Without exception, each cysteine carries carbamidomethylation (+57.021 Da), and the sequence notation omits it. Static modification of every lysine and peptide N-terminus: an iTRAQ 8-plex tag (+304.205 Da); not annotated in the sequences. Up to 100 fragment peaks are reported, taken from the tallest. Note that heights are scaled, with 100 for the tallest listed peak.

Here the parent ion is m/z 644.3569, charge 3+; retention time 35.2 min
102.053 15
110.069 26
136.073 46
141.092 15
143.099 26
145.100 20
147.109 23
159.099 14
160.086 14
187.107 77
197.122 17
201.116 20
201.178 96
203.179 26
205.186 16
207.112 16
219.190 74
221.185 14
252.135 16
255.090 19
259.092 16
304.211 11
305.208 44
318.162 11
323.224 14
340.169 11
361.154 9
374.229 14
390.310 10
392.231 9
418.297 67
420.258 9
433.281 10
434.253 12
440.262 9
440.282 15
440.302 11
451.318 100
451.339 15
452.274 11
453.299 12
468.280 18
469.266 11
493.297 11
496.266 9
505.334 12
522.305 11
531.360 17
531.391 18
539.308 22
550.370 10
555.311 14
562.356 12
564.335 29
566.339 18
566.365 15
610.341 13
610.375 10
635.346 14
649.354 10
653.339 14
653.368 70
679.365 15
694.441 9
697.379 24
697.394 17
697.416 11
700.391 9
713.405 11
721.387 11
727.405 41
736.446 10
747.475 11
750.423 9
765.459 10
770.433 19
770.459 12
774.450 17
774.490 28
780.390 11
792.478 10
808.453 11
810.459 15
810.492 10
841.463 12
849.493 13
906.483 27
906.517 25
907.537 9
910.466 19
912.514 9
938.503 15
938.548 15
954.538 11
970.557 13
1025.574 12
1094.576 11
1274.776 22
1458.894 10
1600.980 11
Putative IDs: {"FSNPVGLAAGFDK": "90%"}
Error: -14.7 ppm | Bonds covered: 12 of 12 | Order not shown by the fragments: none
Annotation: 451.318 (y1 +K) | 566.339 (y2 +D) | 713.405 (y3 +F) | 770.433 (y4 +G) | 841.463 (y5 +A) | 912.514 (y6 +A) | 1025.574 (y7 +L) | 452.274 (b1 +F) | 539.308 (b2 +S) | 653.368 (b3 +N) | 750.423 (b4 +P) | 849.493 (b5 +V) | 906.483 (b6 +G) | 635.346 (b3-H2O) | 305.208 (cleaved tag)

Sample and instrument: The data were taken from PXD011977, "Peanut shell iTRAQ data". The sample under study is from Arachis hypogaea. The sample: run type: fraction series; material: shell; extract: high-pH reversed-phase peptide fraction; itraq channels: mixed treatment conditions. The proteins had been digested by trypsin. Instrument used: TripleTOF 5600.